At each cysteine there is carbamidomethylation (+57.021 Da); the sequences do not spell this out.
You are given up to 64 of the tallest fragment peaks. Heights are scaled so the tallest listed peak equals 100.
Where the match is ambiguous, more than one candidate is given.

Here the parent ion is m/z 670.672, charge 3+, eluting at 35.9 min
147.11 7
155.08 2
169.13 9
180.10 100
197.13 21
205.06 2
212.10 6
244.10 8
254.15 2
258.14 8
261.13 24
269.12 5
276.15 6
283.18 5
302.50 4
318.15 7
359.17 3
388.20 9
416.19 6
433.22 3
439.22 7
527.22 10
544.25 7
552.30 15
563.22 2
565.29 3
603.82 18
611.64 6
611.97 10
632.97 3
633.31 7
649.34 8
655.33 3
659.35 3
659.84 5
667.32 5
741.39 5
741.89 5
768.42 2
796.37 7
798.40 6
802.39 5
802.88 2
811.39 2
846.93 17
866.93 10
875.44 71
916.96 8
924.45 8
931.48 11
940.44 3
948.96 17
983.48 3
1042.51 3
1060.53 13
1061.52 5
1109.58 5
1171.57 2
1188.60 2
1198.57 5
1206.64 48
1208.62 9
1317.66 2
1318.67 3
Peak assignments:
m/z 147.11: y1 +K
m/z 276.15: y2 +E
m/z 439.22: y3 +Y
m/z 552.30: y4 +L
m/z 667.32: y5 +D
m/z 796.37: y6 +E
m/z 924.45: y7 +K
m/z 1109.58: y9 +GK
m/z 1206.64: y10 +P
m/z 603.82: y10^2
m/z 741.39: y12^2 +FQ
m/z 798.40: y13^2 +N
m/z 846.93: y14^2 +P
m/z 875.44: y15^2 +G
m/z 948.96: y16^2 +M(ox)
m/z 632.97: y16^3
m/z 261.13: b2 +IM(ox)
m/z 318.15: b3 +G
m/z 258.14: y2-H2O
m/z 1317.66: y11-NH3
m/z 659.35: y11-NH3^2
m/z 866.93: y15-NH3^2
m/z 916.96: y16-CH4SO^2
m/z 197.13: b2-CH4SO
m/z 254.15: b3-CH4SO
m/z 940.44: b9-H2O
m/z 649.34: p-CH4SO^3
m/z 155.08: internal-GP
m/z 205.06: internal-M(ox)G
m/z 212.10: internal-PN
m/z 269.12: internal-GPN
m/z 283.18: internal-PGK
m/z 359.17: internal-PNF
m/z 416.19: internal-GPNF
m/z 741.89: y12^2 M+1
Suggested sequence: IM(ox)GPNFQPGKKEDLYEK
Certainty: 99%
Elemental formula: C90H140N22O28S
Calculated monoisotopic mass: 2008.9928 Da
Cleavages seen: 14 of 16
Protein: Tr-type G domain-containing protein (A0A7M7G7I0)
Position in protein: 415-431
Neutral mass: 2008.994 Da
Order taken from the database: F6-Q7, G9-K10

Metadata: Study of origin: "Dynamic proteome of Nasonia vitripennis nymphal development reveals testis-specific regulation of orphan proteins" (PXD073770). The sample was taken from Nasonia vitripennis. The digestion used trypsin. The instrument in this experiment was Q Exactive HF.